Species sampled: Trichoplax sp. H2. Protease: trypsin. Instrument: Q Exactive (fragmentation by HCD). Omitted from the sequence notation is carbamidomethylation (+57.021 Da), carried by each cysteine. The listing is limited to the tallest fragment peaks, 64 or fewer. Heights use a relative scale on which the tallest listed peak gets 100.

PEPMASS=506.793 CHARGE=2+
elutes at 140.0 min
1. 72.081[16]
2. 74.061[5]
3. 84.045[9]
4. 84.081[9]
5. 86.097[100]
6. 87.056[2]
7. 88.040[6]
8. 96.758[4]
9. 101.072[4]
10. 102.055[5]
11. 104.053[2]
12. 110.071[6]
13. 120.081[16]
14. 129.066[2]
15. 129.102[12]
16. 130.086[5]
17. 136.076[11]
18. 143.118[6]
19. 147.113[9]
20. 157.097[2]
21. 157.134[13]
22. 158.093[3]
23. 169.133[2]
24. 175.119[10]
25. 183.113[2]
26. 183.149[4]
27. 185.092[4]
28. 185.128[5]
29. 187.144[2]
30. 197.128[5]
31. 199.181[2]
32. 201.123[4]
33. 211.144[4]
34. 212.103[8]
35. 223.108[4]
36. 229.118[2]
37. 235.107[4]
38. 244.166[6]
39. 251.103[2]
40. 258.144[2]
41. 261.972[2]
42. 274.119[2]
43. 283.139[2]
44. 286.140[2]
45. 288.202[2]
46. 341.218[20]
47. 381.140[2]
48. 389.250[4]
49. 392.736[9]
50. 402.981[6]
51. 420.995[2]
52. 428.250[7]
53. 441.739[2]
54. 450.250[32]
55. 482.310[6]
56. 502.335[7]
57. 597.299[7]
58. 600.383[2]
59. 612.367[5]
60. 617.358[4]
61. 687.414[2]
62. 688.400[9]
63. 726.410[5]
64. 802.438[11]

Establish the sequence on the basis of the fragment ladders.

At charge 2+, a precursor m/z of 506.793 gives a neutral mass of 1011.571 Da.

y ladder from the C-terminus, baseline water + proton = 19.018:
y1 175.119: +156.101 = R
y2 288.202: +113.083 = L/I
y3 389.250: +101.048 = T
y4 502.335: +113.085 = L/I
y5 617.358: +115.023 = D
y6 688.400: +71.042 = A
y7 802.438: +114.038 = N
Gap between the last y ion and the whole peptide (MH+): 210.14 = tentatively L/I + P, order unknown

These singly charged ions give only part of the sequence: [210.14 Da]NADLTLR. Mass does not tell L from I, so L stands for either.

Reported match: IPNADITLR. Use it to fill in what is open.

210.14 = IP (calculated 210.137)
Peptide mass: 1011.571 Da (calculated).

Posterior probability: 99%
Labelled peaks: 74.061 (T immonium) | 86.097 (L/I immonium) | 87.056 (N immonium) | 88.040 (D immonium) | 158.093 (y1-NH3) | 175.119 (y1) | 183.149 (a2) | 201.123 (internal DI-CO) | 211.144 (b2) | 212.103 (internal PN) | 229.118 (internal DI) | 283.139 (internal PNA) | 288.202 (y2) | 389.250 (y3) | 441.739 (y8-NH3²⁺) | 450.250 (y8²⁺) | 502.335 (y4) | 617.358 (y5) | 688.400 (y6) | 802.438 (y7)